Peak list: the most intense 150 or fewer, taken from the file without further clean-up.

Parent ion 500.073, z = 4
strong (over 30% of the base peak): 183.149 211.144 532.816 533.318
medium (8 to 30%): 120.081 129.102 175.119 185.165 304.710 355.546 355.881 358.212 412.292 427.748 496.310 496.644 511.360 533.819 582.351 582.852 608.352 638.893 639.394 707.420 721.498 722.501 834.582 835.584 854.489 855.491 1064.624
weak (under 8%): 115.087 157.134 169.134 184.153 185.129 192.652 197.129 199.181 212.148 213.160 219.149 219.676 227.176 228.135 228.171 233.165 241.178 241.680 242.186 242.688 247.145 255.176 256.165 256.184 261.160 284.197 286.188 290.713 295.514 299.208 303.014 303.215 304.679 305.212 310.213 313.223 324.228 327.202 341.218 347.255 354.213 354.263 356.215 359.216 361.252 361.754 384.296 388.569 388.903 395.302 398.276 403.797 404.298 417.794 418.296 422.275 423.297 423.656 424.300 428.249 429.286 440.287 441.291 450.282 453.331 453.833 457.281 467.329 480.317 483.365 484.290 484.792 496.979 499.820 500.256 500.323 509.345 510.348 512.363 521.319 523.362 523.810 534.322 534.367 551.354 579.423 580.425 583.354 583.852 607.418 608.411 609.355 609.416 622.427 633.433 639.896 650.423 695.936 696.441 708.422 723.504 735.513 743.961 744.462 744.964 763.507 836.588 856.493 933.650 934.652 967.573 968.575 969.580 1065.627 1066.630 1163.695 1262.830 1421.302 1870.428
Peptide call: VKAIVPLLVPLFVSAFKR (0.99)
Formula: C99H165N23O20
Calculated mass: 1996.2601 Da
Matched intensity: 80%
Protein: Energy-coupling factor transporter transmembrane protein EcfT (ecfT, P70972)
Protein's organism: Bacillus subtilis
Assigned peaks:
120.081	Imm-F
157.134	internal-AI-28
169.134	internal-VP-28
175.119	y1
185.129	internal-AI
185.165	internal-IV-28
197.129	internal-VP
199.181	internal-LL-28
211.144	b2-17
212.148	b2-17+i
213.160	internal-IV
219.149	internal-FV-28
227.176	internal-LL
228.171	b2
233.165	internal-LF-28
247.145	internal-FV
256.184	b5^2
261.160	internal-LF
284.197	internal-AIV
286.188	y2-17
299.208	b3
303.215	y2
304.679	y5^2
304.710	b6^2
305.212	b6^2+i
310.213	internal-IVP
313.223	internal-KAI
324.228	internal-PLL
354.213	y6^2
355.546	y9^3
355.881	y9^3+i
356.215	y9^3+2i
358.212	internal-PLF
359.216	internal-PLF+i
361.252	b7^2
361.754	b7^2+i
384.296	a4
388.569	y10^3
388.903	y10^3+i
412.292	b4
417.794	b8^2
418.296	b8^2+i
423.297	internal-IVPL
424.300	internal-IVPL+i
427.748	y7^2
428.249	y7^2+i
450.282	y3
457.281	internal-VPLF
467.329	b9^2
483.365	a5
484.290	y8^2
496.310	y13^3
496.644	y13^3+i
496.979	y13^3+2i
511.360	b5
512.363	b5+i
521.319	y4
523.810	y9-18^2
532.816	y9^2
533.318	y9^2+i
533.819	y9^2+2i
534.322	y9^2+3i
582.351	y10^2
582.852	y10^2+i
583.354	y10^2+2i
583.852	y10^2+3i
608.352	y5
608.411	b6
609.355	y5+i
609.416	b6+i
633.433	internal-PLLVPL
638.893	y11^2
639.394	y11^2+i
639.896	y11^2+2i
707.420	y6
708.422	y6+i
721.498	b7
722.501	b7+i
723.504	b7+2i
743.961	y13^2
744.462	y13^2+i
744.964	y13^2+2i
834.582	b8
835.584	b8+i
836.588	b8+2i
854.489	y7
855.491	y7+i
856.493	y7+2i
933.650	b9
934.652	b9+i
967.573	y8
968.575	y8+i
969.580	y8+2i
1064.624	y9
1065.627	y9+i
1066.630	y9+2i
1163.695	y10

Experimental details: The specimen is from Bacillus subtilis subsp. subtilis str. 168. Recorded for this sample: strain: 168; material: cell debris (insoluble fraction); treatment: in-cell crosslinking with DSSO; fraction: SCX 10. Digestion of the proteins employed trypsin. Recorded on Q Exactive HF.